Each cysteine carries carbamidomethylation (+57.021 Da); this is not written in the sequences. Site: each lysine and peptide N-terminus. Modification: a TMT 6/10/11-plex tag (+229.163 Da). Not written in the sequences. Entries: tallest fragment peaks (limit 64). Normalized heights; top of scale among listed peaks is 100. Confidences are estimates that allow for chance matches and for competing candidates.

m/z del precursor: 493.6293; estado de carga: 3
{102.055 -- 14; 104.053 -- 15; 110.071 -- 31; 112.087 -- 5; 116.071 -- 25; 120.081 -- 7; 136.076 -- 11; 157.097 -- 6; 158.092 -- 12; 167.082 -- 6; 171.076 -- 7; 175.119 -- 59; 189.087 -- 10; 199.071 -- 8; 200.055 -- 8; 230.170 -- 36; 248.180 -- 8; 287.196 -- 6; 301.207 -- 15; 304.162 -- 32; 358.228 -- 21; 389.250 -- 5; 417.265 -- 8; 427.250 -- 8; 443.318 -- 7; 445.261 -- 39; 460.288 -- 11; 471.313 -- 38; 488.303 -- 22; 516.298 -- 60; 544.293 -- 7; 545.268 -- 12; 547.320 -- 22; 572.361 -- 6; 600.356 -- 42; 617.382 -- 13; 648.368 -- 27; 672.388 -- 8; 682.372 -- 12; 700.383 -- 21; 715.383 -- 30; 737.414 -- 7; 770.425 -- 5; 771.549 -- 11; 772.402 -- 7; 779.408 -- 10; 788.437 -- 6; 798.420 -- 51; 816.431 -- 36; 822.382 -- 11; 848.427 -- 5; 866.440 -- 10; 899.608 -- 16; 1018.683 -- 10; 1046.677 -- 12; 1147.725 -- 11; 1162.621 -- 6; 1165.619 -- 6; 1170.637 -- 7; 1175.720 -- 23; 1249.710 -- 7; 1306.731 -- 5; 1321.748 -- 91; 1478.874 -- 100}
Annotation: y1 +R at 175.119, y2 +E at 304.162, b1 +A at 301.207, b3 +LK at 771.549, b4 +Q at 899.608, b5 +F at 1046.677, b6 +E at 1175.720, y1-NH3 at 158.092, a5 at 1018.683, a6 at 1147.725, parent at 1478.874, imm E at 102.055, imm R-NH3 at 112.087, imm F at 120.081, intact tag at 230.170
Candidates: {"ALKQFEER": 0.90}
Molecular formula: C61[13C]8H113N15[15N]2O18
Calculated monoisotopic mass: 1477.8659 Da
Intensity explained: 30%
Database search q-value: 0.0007
Protein match: Lysosomal cobalamin transport escort protein LMBD1 (LMBRD1, Q9NUN5)
Species: Homo sapiens
Neutral mass: 1477.866 Da
Residues whose order the peaks leave open: L2-K3

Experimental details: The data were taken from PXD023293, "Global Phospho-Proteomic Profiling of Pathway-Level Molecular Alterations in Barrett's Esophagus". Sample origin: Homo sapiens. Sample conditions: material: esophageal biopsy; multiplexed: Barrett's esophagus, paired adjacent normal and non-Barrett's control biopsies. Proteins were cut into peptides with trypsin. The spectra were recorded on Q Exactive HF-X. The peak lists were processed by MaxQuant, which moves fragments of known charge to their 1+ m/z.